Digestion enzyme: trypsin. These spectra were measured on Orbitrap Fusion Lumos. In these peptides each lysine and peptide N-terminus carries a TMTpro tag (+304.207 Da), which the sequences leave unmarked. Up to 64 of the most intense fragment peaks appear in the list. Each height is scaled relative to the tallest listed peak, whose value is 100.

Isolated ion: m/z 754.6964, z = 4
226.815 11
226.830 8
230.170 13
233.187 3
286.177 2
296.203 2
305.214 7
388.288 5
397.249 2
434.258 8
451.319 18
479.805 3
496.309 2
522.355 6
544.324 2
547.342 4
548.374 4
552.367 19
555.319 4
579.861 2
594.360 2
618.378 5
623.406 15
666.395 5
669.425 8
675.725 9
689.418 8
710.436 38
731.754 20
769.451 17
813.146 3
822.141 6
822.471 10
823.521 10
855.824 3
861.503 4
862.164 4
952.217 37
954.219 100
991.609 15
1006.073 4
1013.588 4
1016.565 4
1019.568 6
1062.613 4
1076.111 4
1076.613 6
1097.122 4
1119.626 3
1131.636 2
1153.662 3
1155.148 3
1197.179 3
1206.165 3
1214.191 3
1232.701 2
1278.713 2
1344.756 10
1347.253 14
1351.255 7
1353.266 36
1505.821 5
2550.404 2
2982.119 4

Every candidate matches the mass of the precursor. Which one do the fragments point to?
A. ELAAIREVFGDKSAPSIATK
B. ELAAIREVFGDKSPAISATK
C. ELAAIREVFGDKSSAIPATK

Result: B, ELAAIREVFGDKSPAISATK.

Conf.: high, 99%
Explained peaks:
305.214 → whole tag
434.258 → b1
451.319 → y1
479.805 → b6 2+
496.309 → y7 2+
544.324 → b7 2+
547.342 → b2
552.367 → y2
618.378 → b3
623.406 → y3
675.725 → b13 3+
689.418 → b4
710.436 → y4
731.754 → b15 3+
769.451 → b16 3+
822.141 → b18 3+
822.471 → b18 3+ iso1
823.521 → y5
855.824 → b19 3+
861.503 → y19 3+
991.609 → y7
1097.122 → b15 2+
1153.662 → b16 2+
1197.179 → b17 2+
1232.701 → b18 2+
1505.821 → b11